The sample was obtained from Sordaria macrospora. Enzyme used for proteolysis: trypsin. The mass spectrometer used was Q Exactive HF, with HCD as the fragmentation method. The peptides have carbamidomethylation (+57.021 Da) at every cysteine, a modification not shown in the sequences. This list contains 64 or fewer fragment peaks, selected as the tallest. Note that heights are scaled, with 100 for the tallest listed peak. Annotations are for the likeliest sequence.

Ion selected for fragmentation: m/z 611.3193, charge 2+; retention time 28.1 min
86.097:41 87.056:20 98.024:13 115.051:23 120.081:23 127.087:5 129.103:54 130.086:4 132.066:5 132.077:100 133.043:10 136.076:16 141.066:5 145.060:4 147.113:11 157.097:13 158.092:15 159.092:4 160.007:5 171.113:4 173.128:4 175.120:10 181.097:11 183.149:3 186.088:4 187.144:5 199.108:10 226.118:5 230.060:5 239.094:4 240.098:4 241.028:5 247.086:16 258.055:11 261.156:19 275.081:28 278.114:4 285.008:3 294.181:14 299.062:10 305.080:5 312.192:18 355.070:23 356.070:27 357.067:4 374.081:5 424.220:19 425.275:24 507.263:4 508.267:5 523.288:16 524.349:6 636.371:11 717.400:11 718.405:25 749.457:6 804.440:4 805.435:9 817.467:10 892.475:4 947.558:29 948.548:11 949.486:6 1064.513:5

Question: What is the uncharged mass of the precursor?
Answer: With 1.00728 as the proton mass, (m/z − 1.00728) × 2 = 1220.624 Da.

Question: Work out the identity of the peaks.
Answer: 129.103 -> y1-H2O, 86.097 -> imm(L/I), 947.558 -> y8, 275.081 -> b2, 425.275 -> internal-PTIL, 87.056 -> a1, 261.156 -> y2, 424.220 -> y3, 312.192 -> internal-PTI, 247.086 -> a2, 136.076 -> imm(Y), 523.288 -> y4, 294.181 -> internal-PTI-H2O, 147.113 -> y1, 636.371 -> y5, 258.055 -> b2-NH3, 133.043 -> imm(C(cam)), 749.457 -> y6, 130.086 -> y1-NH3

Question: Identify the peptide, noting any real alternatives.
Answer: NCPTILVYNK, probability 0.99

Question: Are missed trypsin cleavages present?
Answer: No missed sites.

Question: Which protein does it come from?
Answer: Phosducin domain-containing protein (SMACR_01301, A0A8S8ZZS1), residues 172 to 181.

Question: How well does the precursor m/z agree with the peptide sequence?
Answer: The m/z should be 611.3184 in theory, so the error is +1.4 ppm.